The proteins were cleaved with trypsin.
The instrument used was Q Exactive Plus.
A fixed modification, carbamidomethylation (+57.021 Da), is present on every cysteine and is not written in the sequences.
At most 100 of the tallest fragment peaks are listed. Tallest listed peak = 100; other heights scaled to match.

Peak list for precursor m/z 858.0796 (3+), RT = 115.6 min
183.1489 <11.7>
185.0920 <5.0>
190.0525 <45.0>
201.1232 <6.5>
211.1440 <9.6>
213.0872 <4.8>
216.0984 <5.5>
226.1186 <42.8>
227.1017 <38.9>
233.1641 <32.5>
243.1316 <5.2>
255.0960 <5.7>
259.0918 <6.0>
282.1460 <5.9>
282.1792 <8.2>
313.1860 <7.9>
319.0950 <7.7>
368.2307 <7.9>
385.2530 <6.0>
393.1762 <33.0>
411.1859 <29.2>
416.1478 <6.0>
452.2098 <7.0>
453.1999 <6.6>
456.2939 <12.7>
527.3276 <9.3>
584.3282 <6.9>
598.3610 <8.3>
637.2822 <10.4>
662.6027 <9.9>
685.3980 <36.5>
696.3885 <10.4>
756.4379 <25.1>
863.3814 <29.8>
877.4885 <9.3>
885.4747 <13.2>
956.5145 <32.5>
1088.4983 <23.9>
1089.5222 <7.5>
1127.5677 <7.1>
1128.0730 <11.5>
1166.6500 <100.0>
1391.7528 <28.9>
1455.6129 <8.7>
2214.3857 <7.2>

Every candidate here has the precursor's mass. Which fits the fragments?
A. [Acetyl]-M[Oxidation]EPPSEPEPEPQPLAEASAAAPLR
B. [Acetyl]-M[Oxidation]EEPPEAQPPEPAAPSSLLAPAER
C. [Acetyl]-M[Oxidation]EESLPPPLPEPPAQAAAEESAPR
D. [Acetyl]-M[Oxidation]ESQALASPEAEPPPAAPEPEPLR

Choice A, [Acetyl]-M[Oxidation]EPPSEPEPEPQPLAEASAAAPLR.

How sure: very high
Peak annotations: {"385.25": "y3", "456.29": "y4", "527.33": "y5", "598.36": "y6", "685.40": "y7", "756.44": "y8", "885.47": "y9", "956.51": "y10", "1166.65": "y12", "1391.75": "y14", "696.39": "y14^2+", "1127.57": "y22^2+", "190.05": "b1", "319.10": "b2", "416.15": "b3", "368.23": "y3-17", "255.10": "b2-64", "183.15": "internal PL-28", "185.09": "internal PS", "211.14": "internal PL", "226.12": "internal PQ", "227.10": "internal EP", "282.15": "internal PPS", "282.18": "internal PLA", "411.19": "internal EPPS", "452.21": "internal PEPQ", "453.20": "internal EPEP", "637.28": "internal PPSEPE", "1128.07": "y22^2+ 13C"}